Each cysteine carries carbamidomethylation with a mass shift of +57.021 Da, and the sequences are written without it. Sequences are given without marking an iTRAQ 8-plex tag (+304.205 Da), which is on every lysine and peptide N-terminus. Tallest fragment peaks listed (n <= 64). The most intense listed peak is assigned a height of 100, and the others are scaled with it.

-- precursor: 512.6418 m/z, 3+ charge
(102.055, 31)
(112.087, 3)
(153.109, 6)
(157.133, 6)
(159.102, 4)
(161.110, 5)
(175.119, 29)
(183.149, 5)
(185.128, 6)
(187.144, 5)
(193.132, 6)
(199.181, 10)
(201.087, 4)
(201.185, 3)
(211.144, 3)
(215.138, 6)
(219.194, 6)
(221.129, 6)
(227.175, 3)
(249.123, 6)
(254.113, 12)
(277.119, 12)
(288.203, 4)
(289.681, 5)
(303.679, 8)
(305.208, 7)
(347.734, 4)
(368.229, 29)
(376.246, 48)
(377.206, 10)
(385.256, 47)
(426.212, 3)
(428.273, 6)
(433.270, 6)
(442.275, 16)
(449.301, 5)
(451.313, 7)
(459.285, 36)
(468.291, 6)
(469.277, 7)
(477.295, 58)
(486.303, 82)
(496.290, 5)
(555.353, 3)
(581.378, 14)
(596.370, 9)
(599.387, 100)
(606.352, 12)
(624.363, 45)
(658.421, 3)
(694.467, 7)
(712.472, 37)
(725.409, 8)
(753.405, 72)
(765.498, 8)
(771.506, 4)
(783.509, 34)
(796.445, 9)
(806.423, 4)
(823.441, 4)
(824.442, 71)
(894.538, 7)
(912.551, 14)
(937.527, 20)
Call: ATFEALITPLR (prob. 0.99)
Mass error: +0.6 ppm
Cleavages seen: 10 of 10
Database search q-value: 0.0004
Protein: Biotin carboxylase (ACC2, B7GEB5)
Protein positions: 893-903
Precursor neutral mass: 1534.904 Da
Explained peaks:
599.387: y5
486.303: y4
753.405: b4
824.442: b5
477.295: b2
376.246: b1
385.256: y3
624.363: b3
712.472: y6
459.285: b2-H2O
783.509: y7
102.055: imm(E)
368.229: y3-NH3
175.119: y1
937.527: b6
581.378: y5-H2O
912.551: y8
277.119: internal-FE
606.352: b3-H2O
199.181: internal-LI-CO
596.370: a3
796.445: a5
765.498: y7-H2O
725.409: a4
894.538: y8-H2O
694.467: y6-H2O
469.277: y4-NH3
185.128: internal-AL
157.133: internal-AL-CO
193.132: y3^2+
215.138: internal-IT
221.129: internal-TF-CO
249.123: internal-TF
468.291: y4-H2O
187.144: internal-IT-CO
183.149: internal-PL-CO
449.301: a2
201.087: internal-EA
347.734: y6-H2O^2+
288.203: y2
211.144: internal-PL
227.175: internal-LI
112.087: imm(R-NH3)

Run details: Sample origin: Phaeodactylum tricornutum. Recorded for this sample: material: cells. Cleaved with trypsin. For these measurements the instrument was LTQ Orbitrap Velos.